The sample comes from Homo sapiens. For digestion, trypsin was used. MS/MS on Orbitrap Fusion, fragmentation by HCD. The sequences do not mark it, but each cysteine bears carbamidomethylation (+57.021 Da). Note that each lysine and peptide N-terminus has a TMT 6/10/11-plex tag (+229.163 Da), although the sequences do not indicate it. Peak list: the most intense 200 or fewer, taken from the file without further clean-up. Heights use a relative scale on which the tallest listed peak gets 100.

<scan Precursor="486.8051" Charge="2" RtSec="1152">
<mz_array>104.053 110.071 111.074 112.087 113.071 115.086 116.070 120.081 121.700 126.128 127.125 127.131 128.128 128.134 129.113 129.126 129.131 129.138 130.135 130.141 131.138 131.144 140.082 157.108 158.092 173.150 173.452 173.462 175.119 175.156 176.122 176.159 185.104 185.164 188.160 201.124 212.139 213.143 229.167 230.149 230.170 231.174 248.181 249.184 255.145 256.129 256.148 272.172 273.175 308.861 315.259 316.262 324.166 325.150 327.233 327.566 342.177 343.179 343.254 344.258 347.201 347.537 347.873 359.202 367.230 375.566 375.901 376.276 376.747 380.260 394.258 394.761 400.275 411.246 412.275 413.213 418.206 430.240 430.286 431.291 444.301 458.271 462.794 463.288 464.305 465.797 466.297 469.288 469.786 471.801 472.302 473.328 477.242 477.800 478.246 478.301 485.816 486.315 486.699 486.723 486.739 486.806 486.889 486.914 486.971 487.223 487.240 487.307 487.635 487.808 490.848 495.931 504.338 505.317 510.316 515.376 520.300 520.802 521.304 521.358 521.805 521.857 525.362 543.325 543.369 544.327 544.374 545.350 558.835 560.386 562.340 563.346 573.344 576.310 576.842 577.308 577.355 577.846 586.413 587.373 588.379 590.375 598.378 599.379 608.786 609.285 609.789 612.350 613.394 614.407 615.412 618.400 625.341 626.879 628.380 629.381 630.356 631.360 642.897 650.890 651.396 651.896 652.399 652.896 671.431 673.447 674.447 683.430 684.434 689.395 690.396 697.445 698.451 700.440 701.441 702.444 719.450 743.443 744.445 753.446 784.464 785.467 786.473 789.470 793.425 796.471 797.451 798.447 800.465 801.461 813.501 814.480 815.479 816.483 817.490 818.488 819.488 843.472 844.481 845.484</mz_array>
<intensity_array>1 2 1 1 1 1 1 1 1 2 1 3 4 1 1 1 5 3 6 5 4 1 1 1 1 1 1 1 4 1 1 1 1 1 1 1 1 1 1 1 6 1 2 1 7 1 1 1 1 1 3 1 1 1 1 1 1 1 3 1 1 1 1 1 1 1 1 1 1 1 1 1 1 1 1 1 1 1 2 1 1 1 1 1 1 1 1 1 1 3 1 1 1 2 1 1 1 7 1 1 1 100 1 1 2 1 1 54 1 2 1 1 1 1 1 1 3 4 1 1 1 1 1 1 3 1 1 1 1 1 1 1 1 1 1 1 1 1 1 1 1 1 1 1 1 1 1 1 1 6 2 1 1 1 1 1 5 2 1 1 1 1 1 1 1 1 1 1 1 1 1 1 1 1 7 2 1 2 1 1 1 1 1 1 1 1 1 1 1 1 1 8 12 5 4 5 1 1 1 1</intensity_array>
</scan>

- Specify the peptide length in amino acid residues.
  Peptide length = 7 residues.

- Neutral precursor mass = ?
  (m/z − 1.00728) × 2 = 971.596 Da.

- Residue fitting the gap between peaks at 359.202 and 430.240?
  The match is alanine (A): gap 71.038, residue mass 71.037.

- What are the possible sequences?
  ISLASPR
Est. probability: 0.98

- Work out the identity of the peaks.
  [(486.806, "prec++"), (701.441, "b5"), (255.145, "y2-NH3"), (130.135, "tag reporter"), (230.170, "tag ion"), (614.407, "b4"), (630.356, "y6"), (129.131, "tag reporter"), (130.141, "tag reporter"), (175.119, "y1"), (131.138, "tag reporter"), (128.128, "tag reporter"), (343.254, "b1"), (543.369, "b3"), (127.131, "tag reporter"), (129.138, "tag reporter"), (315.259, "a1"), (702.444, "b5 13C"), (126.128, "tag reporter"), (477.800, "prec-H2O++"), (631.360, "y6 13C"), (430.286, "b2"), (615.412, "b4 13C"), (128.134, "tag reporter"), (127.125, "tag reporter"), (342.177, "y3-NH3"), (683.430, "b5-H2O"), (272.172, "y2"), (158.092, "y1-NH3"), (673.447, "a5"), (478.301, "prec-H2O++ 13C"), (112.087, "immonium R-NH3"), (344.258, "b1 13C"), (430.240, "y4"), (544.374, "b3 13C"), (543.325, "y5"), (231.174, "tag ion 13C"), (256.148, "y2-NH3 13C"), (316.262, "a1 13C"), (515.376, "a3"), (586.413, "a4"), (684.434, "b5-H2O 13C"), (674.447, "a5 13C"), (359.202, "y3"), (612.350, "y6-H2O"), (176.122, "y1 13C"), (157.108, "y1-H2O"), (413.213, "y4-NH3"), (431.291, "b2 13C"), (544.327, "y5 13C"), (201.124, "internal-SL"), (525.362, "b3-H2O"), (343.179, "y3-NH3 13C"), (131.144, "tag reporter"), (129.113, "immonium R"), (273.175, "y2 13C"), (412.275, "b2-H2O"), (256.129, "internal-ASP"), (129.126, "tag reporter")]
Probable co-eluting peptide: TLEQMDVVHR (3+, m/z 486.26): y3 411.246, b2 444.301, y4 510.316, b3 573.344, y5 625.341